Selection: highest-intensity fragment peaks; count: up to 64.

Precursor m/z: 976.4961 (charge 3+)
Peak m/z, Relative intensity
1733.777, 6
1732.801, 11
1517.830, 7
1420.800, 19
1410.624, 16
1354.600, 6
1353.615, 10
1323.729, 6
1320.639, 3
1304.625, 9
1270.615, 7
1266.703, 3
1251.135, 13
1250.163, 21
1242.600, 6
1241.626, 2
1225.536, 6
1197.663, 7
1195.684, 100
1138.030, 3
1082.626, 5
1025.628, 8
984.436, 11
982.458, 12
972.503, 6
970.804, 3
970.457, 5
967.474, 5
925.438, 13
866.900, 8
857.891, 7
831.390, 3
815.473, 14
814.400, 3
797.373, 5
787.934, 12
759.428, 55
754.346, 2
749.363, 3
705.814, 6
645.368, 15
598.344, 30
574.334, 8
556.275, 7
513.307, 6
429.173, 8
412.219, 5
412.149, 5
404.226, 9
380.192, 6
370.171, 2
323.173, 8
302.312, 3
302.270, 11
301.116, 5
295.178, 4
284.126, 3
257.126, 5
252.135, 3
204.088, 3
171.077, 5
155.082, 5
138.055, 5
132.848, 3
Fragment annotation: 404.226 y4+; 574.334 y6+; 645.368 y7+; 815.473 y9+; 1025.628 y11+; 513.307 y11++; 1082.626 y12+; 1195.684 y13+; 598.344 y13++; 1266.703 y14+; 1323.729 y15+; 1420.800 y16+; 1517.830 y17+; 759.428 y17++; 787.934 y18++; 972.503 y22++; 1250.163 y28++; 301.116 b4+; 429.173 b5+; 984.436 b11+; 1225.536 b14+; 1353.615 b15+; 1410.624 b16+; 705.814 b16++; 754.346 b17++; 831.390 b19++; 1732.801 b20+; 866.900 b20++; 1241.626 y28-NH3++; 412.149 b5-NH3+; 857.891 b20-H2O++; 1304.625 b30-NH3++; 970.804 p-NH3+++; 155.082 internal-PG; 171.077 internal-P(ox)G; 252.135 internal-GPP; 257.126 internal-AGQ; 284.126 internal-PGE; 323.173 internal-PPGA; 370.171 internal-P(ox)GAQ; 380.192 internal-QGPP; 412.219 internal-PGEK; 556.275 internal-PGEKGS
Shortlist:
1) GDAGQPGEKGSP(ox)GAQGPPGAP(ox)GPLGIAGITGAR - more likely than not, 70%
2) none of these - less likely, 30%

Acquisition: In terms of species, the sample is from Homo sapiens. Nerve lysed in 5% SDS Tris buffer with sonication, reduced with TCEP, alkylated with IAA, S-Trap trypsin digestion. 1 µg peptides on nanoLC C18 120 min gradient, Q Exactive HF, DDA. The sample: material: sural nerve. Enzyme: trypsin. Fragmentation: HCD; instrument: Q Exactive HF.